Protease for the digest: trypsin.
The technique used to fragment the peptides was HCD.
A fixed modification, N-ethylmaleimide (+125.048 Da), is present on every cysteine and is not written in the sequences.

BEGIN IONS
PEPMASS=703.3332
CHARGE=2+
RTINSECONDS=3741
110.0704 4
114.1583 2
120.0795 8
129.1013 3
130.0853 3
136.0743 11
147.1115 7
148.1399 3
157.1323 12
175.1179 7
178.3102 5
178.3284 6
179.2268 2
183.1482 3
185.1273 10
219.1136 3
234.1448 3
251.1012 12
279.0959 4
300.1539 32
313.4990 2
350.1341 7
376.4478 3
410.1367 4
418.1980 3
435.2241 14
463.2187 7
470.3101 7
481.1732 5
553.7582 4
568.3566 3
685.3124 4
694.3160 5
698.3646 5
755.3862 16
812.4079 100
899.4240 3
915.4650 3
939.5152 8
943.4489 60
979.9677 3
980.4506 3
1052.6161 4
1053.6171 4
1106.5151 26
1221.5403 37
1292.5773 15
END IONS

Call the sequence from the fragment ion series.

Precursor m/z 703.3332, charge 2+, neutral mass 1404.652 Da.

y ions read from the C-terminal end; the starting point is water plus a proton (19.018):
y1 175.1179: +156.1001 = R
y ion 470.3101: +295.1922 = a stretch of undetermined residues
y ion 698.3646: +228.0545 = C(+125.05)
y ion 755.3862: +57.0216 = G
y ion 812.4079: +57.0217 = G
y ion 943.4489: +131.0410 = M
y ion 1106.5151: +163.0662 = Y
y ion 1221.5403: +115.0252 = D
y ion 1292.5773: +71.0370 = A
How far from the last y ion to MH+? 113.08 = L/I

b ladder, starting at 1.007 for a proton, read from the N-terminus:
b2 185.1273: +184.1200 = a gap that fits A + L/I (order open)
b3 300.1539: +115.0266 = D
b4 463.2187: +163.0648 = Y

These singly charged ions give only part of the sequence: LADYMGGC(295.1922 Da)R. Mass does not tell L from I, so L stands for either.

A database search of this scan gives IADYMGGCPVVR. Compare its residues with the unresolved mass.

295.1922 Da is PVV, whose residues add up to 295.190.
Total: 1404.653 Da calculated, 1404.652 Da from the precursor.

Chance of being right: 99%
Matched peaks:
| m/z | ion |
|---|---|
| 812.4079 | y7 |
| 943.4489 | y8 |
| 1221.5403 | y10 |
| 300.1539 | b3 |
| 1106.5151 | y9 |
| 755.3862 | y6 |
| 1292.5773 | y11 |
| 435.2241 | a4 |
| 251.1012 | internal DY-CO |
| 157.1323 | a2 |
| 136.0743 | Imm-Y |
| 185.1273 | b2 |
| 175.1179 | y1 |
| 470.3101 | y4 |
| 350.1341 | internal ADY |
| 463.2187 | b4 |
| 481.1732 | internal ADYM |
| 698.3646 | y5 |
| 410.1367 | internal DYM |
| 279.0959 | internal DY |
| 553.7582 | y9 2+ |